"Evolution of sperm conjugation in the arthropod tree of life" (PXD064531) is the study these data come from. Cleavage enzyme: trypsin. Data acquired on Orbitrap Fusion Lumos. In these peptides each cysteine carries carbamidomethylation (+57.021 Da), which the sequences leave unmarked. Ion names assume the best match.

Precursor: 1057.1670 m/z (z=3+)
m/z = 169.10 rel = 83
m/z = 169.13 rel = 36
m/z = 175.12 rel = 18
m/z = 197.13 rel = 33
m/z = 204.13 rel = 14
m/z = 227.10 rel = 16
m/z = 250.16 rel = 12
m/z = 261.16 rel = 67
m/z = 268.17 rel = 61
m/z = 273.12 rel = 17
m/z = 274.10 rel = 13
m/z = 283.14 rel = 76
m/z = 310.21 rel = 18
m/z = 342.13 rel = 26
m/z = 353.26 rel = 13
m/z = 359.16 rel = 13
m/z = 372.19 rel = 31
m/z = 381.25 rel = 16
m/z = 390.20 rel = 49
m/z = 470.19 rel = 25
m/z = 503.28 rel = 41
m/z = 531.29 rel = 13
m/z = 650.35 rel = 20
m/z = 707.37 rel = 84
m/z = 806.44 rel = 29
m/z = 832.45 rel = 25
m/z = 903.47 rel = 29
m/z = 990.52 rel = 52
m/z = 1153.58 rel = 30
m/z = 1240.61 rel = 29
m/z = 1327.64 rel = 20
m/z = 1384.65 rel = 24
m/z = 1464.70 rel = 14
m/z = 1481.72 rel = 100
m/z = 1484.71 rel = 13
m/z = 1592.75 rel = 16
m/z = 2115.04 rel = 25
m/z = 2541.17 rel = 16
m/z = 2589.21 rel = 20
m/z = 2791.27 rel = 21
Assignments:
ion	m/z
y(1)	175.12
y(2)-NH3	273.12
b(3)	274.10
internal QPG	283.14
internal PED	342.13
internal PEDQ	470.19
y(4)	531.29
y(7)	832.45
y(9)	990.52
y(10)	1153.58
y(11)	1240.61
y(12)	1327.64
y(13)	1384.65
y(14)-NH3	1464.70
y(14)	1481.72
y(15)-NH3	1592.75
Top hit: ASDISEFDLQIPEDQPGSSYSASTLQIDR
Certainty: fairly high
Other candidates: none in contention
Mods: none
Elemental formula: C135H209N35O53
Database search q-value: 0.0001
Neutral mass: 3168.479 Da